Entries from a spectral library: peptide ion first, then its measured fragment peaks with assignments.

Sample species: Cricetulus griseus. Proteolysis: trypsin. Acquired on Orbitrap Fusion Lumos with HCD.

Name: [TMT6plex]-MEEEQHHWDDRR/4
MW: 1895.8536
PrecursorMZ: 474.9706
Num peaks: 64
158.092 6 y1-NH3
159.092 10 imm. W
166.114 32 y2++
173.150 6
175.119 65 y1
178.262 36
215.114 9 y3-NH3++
221.103 8
223.627 95 y3++
230.170 46 whole tag
247.130 6 int HH-CO
248.181 100
249.099 6
255.109 8
258.099 8
271.188 8
273.212 13
275.125 11 int HH
290.146 15
292.104 5
296.151 8 int HW-CO
313.209 6 y2-H2O
314.194 12 y2-NH3
324.146 10 int HW
331.220 18 y2
333.216 9 a1
361.211 27 b1
374.181 17 y5++
376.276 9
397.584 5
412.693 6
421.162 8
429.220 8 y3-NH3
433.704 7 y6-H2O++
434.196 8 y6-NH3++
434.218 12
439.172 11 int HWD
442.710 25 y6++
442.765 41
442.802 5
453.629 6
462.258 18 a2
487.938 5
488.271 13
490.254 59 b2
511.240 9 y7++
544.247 7 y4-NH3
550.283 9
554.200 9 int HWDD
576.232 5 int HHWD
581.301 5
591.302 21 a3
619.296 53 b3
678.289 6
687.321 6
720.344 18 a4
728.312 6
730.328 16 b4-H2O
747.356 8 y5
748.339 40 b4
765.365 14
848.402 14 a5
876.398 33 b5
1013.455 11 b6
ID confidence: 0.99

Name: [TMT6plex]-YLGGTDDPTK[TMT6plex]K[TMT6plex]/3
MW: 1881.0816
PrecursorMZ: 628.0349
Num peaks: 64
136.076 2 imm. Y
156.123 3
158.136 4
173.150 4
175.119 3
176.160 5
178.261 8
186.153 2
188.160 4
229.167 2
230.170 56 whole tag
248.181 13
365.239 10 a1
376.276 15 y1
393.234 23 b1
417.794 2 y3++
444.307 2
457.316 2 y4-H2O++
465.819 8
466.321 100 y4++
478.323 3 a2
506.319 11 b2
523.835 9 y5++
556.367 2 int PTK[TMT6plex]
560.398 3
563.340 5 b3
574.378 3
576.406 3
578.419 2
606.372 4
617.377 2
620.361 3 b4
622.033 2 precursor-H2O+++
660.383 2 y8++
688.894 7 y9++
693.413 2 a5
702.472 3
721.410 2 b5
745.436 8 y10++
756.489 3
773.505 2
774.506 41
776.519 25
826.968 4
836.436 15 b6
853.976 4
855.481 3
862.489 2
862.985 26
879.478 5
889.534 5
891.546 2
931.635 8 y4
950.460 2
951.463 53 b7
1219.651 3
1221.666 3
1332.734 4
1334.747 3
1376.783 2 y9
1495.800 2
1549.816 3
1567.833 10
1571.858 6
ID confidence: 0.99

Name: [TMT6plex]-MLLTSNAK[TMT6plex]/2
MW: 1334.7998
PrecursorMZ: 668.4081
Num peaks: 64
173.150 4
175.156 6
178.262 45
186.153 6
188.160 5
229.167 3
230.161 2
230.170 100 whole tag
230.179 3
248.181 22
257.171 3
301.244 3
333.216 15 a1
349.244 5
359.029 7
361.211 37 b1
376.276 28 y1
377.239 9
420.281 4
446.300 9 a2
447.312 14 y2
448.275 12
474.294 33 b2
504.335 4
559.385 4 a3
561.358 14 y3
575.371 7
587.379 23 b3
632.397 6
644.400 4
644.444 2
648.388 18 y4
659.403 3 precursor-H2O++
659.898 4 precursor-NH3++
670.413 3 b4-H2O
688.427 11 b4
703.431 4
749.435 26 y5
757.448 3 b5-H2O
760.457 4
761.458 9
774.466 6
775.463 10 b5
805.382 2
832.496 3
861.505 4 a6
862.519 20 y6
871.490 2 b6-H2O
887.550 2
888.552 3
889.501 8 b6
958.583 4 y7-NH3
959.590 7
960.544 6 b7
975.603 14 y7
977.568 2
978.555 4
1106.649 13
1160.664 2
1161.666 3
1163.672 4
1177.684 20
1179.686 18
1181.693 34
ID confidence: 0.99

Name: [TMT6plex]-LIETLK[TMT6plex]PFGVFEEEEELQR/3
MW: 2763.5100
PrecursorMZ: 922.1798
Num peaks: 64
120.081 11 imm. F
136.076 10
138.055 6
159.092 7
173.150 6
175.119 17 y1
178.259 34
178.266 11
183.149 4
186.153 5
188.160 5
201.124 4
204.087 4
211.144 3
226.119 5
229.167 3
230.170 100 whole tag
242.150 4 int LQ
248.181 18
259.093 3 int EE
313.244 5
315.260 13 a1
343.255 25 b1
376.276 16
416.262 9 y3
428.344 3 a2
456.338 10 b2
480.313 5
505.319 4
507.277 3
535.300 5
545.305 7 y4
564.892 7
578.889 21 b6++
585.381 14 b3
620.360 6
642.403 4
674.347 6 y5
686.429 11 b4
700.951 4 b8++
719.429 10
722.440 4
729.461 7 b9++
764.997 4
778.995 5 b10++
799.514 8 b5
803.390 6 y6
816.541 7
852.529 3 b11++
917.051 5 b12++
929.567 4
932.433 7 y7
981.569 4 b13++
999.646 4
1002.653 5
1110.612 4 b15++
1156.771 4 b6
1175.637 3
1208.544 7 y9
1212.139 3
1307.609 4 y10
1364.635 9 y11
1511.702 5 y12
1608.755 35 y13
ID confidence: 0.99

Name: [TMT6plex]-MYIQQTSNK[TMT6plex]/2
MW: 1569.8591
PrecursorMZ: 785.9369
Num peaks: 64
136.076 4 imm. Y
138.055 4
173.150 5
175.119 3
175.156 3
176.160 4
178.262 21
186.153 5
188.160 6
204.087 2
229.167 3
230.170 100 whole tag
240.098 3
248.181 21
249.160 3
313.244 4
315.259 2
330.271 2
333.216 19 a1
361.211 38 b1
376.276 22 y1
386.260 4
430.286 2
447.312 5
473.328 10
480.313 3
490.319 9 y2
496.279 13 a2
524.274 52 b2
577.350 16 y3
608.371 3
609.363 10 a3
617.419 3
637.358 27 b3
654.384 4
678.398 20 y4
702.433 5
737.419 5 a4
752.954 3
765.416 22 b4
777.423 4 precursor-NH3++
782.442 6
789.430 7 y5-NH3
806.456 11 y5
865.479 4 a5
893.474 14 b5
916.503 4 y6-H2O
917.488 9 y6-NH3
934.513 15 y6
976.512 2 b6-H2O
994.521 5 b6
1047.597 10 y7
1063.544 3 b7-H2O
1156.747 2
1196.580 4
1210.660 8 y8
1213.604 4
1341.700 3
1395.717 2
1398.726 3
1412.736 6
1413.741 10
1415.746 7
1416.744 12
ID confidence: 0.99

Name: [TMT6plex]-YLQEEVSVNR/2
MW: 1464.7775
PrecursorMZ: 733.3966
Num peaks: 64
158.092 5 y1-NH3
173.149 8
175.119 24 y1
178.262 26
186.153 5
221.160 8
230.170 100 whole tag
248.181 8
255.109 5
272.135 17 y2-NH3
289.162 4 y2
315.260 9
343.255 17
365.239 16 a1
376.276 26
387.151 4 int QEE
391.265 12
393.234 31 b1
400.276 17
475.263 4 y4
478.323 4 a2
485.365 9
489.360 7
506.318 15 b2
513.360 15
531.371 7
546.381 30
574.331 15 y5
577.381 5
578.397 12
634.376 14 b3
659.466 5
703.373 10 y6
715.494 7
716.486 10
724.891 7
725.385 9
763.419 14 b4
764.422 15
832.416 6 y7
833.419 7
864.467 4 a5
865.469 7
892.461 24 b5
893.464 33
943.462 4
960.474 8 y8
961.477 12
991.530 7 b6
992.534 11
1060.549 4 b7-H2O
1061.555 14
1073.558 10 y9
1074.562 25
1078.562 5 b7
1079.564 17
1237.625 17
1291.643 7
1292.649 8
1294.649 9
1308.662 28
1309.664 33
1311.671 37
1312.670 48
ID confidence: 0.99